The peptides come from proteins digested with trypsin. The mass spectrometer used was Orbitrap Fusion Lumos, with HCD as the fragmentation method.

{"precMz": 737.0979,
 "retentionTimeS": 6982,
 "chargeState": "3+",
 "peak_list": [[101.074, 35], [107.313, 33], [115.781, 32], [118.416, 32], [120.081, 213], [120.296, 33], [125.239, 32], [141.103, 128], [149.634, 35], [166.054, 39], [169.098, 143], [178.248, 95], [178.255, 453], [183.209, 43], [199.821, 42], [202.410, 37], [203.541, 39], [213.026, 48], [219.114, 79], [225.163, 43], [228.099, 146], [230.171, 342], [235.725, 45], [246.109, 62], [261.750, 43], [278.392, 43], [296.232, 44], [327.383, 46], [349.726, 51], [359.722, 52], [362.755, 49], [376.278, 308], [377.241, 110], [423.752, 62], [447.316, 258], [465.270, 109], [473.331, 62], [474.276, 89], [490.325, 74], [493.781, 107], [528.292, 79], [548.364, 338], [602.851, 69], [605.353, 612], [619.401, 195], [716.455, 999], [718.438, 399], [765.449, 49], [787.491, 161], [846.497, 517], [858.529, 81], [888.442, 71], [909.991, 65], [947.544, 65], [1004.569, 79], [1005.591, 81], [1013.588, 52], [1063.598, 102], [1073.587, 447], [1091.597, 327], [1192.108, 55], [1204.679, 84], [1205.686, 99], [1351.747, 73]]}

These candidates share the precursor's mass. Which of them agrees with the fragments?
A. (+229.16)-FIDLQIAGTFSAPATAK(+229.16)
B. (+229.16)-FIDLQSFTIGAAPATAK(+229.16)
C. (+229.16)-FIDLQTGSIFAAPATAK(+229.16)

(+229.16)-FIDLQTGSIFAAPATAK(+229.16), choice C.

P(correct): 0.99
Assigned peaks: 120.081 imm(F), 141.103 internal-AP-CO, 169.098 internal-AP, 219.114 internal-FA, 228.099 internal-TGS-H2O, 230.171 intact tag, 246.109 internal-TGS, 349.726 y5-H2O 2+, 376.278 y1, 377.241 b1, 447.316 y2, 490.325 b2, 548.364 y3, 605.353 b3, 619.401 y4, 716.455 y5, 718.438 b4, 787.491 y6, 846.497 b5, 858.529 y7, 947.544 b6, 1004.569 b7, 1005.591 y8, 1063.598 a8, 1073.587 b8-H2O, 1091.597 b8, 1204.679 b9, 1205.686 b9 iso1, 1351.747 b10